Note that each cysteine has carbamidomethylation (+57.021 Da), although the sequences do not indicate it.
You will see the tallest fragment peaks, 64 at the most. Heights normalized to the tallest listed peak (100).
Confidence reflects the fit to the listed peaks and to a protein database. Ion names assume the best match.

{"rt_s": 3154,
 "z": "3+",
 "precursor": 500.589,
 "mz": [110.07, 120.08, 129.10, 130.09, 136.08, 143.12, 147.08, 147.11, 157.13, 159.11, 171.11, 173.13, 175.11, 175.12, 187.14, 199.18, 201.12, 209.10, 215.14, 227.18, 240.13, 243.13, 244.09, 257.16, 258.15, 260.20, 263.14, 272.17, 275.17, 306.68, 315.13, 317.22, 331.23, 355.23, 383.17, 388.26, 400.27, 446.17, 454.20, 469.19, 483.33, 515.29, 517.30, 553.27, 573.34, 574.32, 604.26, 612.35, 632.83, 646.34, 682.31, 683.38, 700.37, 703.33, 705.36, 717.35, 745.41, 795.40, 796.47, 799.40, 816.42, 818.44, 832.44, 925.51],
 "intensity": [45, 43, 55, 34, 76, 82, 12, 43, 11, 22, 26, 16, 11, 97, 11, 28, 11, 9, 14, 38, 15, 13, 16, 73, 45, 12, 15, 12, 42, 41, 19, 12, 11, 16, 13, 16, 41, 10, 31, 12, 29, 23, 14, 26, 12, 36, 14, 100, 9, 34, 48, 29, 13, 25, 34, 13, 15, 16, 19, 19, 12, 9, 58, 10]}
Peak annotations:
147.11 → y1 +K
260.20 → y2 +I
331.23 → y3 +A
574.32 → y5 +NE
705.36 → y6 +M
818.44 → y7 +L
383.17 → b4
454.20 → b5 +A
553.27 → b6 +V
682.31 → b7 +E
795.40 → b8 +L
129.10 → y1-H2O
130.09 → y1-NH3
147.08 → a2
315.13 → int. NEA
446.17 → int. MNEA
110.07 → immonium H
Best candidate: SSAHAVELMNEAIK
Conf.: 99%
Modifications: none
Molecular formula: C63H106N18O22S
Calculated monoisotopic mass: 1498.7450 Da
Share of listed intensity explained: 26%
Backbone bonds with an ion: 9 of 13
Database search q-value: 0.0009
Precursor neutral mass: 1498.745 Da
Residues the ladder does not order: S1-H4, N10-E11

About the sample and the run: Protein digestion was performed with trypsin. Instrument and fragmentation method: Orbitrap Exploris 480, HCD.